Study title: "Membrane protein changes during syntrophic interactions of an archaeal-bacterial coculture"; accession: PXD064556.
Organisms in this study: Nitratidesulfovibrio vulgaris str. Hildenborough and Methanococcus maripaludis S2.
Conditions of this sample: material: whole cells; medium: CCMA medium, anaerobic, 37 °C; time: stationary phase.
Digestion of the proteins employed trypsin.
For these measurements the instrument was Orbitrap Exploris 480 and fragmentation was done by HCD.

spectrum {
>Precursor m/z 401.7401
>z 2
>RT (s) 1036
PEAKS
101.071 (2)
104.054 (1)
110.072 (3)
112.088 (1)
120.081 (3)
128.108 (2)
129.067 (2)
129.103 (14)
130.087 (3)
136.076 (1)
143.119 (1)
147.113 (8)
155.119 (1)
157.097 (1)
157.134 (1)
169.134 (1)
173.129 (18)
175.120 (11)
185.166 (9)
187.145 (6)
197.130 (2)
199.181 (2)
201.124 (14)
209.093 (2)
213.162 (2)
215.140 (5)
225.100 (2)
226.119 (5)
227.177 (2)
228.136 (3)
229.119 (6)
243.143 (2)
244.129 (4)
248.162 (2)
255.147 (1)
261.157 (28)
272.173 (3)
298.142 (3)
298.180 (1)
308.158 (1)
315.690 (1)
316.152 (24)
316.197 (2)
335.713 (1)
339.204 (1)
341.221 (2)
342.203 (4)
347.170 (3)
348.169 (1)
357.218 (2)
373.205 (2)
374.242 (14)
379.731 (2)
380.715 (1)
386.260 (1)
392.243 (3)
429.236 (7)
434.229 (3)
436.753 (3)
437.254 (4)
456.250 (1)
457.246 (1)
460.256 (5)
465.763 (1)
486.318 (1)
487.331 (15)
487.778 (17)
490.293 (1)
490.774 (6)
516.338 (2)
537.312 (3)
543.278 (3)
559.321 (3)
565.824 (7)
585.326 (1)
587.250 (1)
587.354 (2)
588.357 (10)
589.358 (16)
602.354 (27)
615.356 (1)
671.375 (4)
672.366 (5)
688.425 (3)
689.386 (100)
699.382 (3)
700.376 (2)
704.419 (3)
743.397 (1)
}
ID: ISDLLNK
Estimated confidence: 0.99
Modifications: none
Molecular formula: C35H63N9O12
Precursor mass error: +7.5 ppm
Share of listed intensity explained: 60%
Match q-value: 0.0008
From protein: Conserved hypothetical archaeal protein (MMP0736, Q6LZ93)
Protein positions: 5-11
Species: Methanococcus maripaludis
Measured neutral mass: 801.466 Da
Assignments: 129.10 [y1-H2O+]; 130.09 [y1-NH3+]; 147.11 [y1+]; 173.13 [a2+]; 199.18 [internal LL-CO]; 201.12 [b2+]; 227.18 [internal LL]; 228.14 [internal LN]; 229.12 [internal DL]; 244.13 [y2-NH3+]; 261.16 [y2+]; 298.14 [b3-H2O+]; 316.15 [b3+]; 341.22 [internal LLN]; 357.22 [y3-NH3+]; 374.24 [y3+]; 429.24 [b4+]; 456.25 [internal DLLN]; 487.33 [y4+]; 585.33 [y5-NH3+]; 602.35 [y5+]; 671.38 [y6-H2O+]; 672.37 [y6-NH3+]; 689.39 [y6+]
Looks chimeric with: ELVIGDR, charge 2, m/z 401.23; its peaks: 175.12 [y1+]; 342.20 [b3+]; 347.17 [y3+]; 460.26 [y4+]; 559.32 [y5+]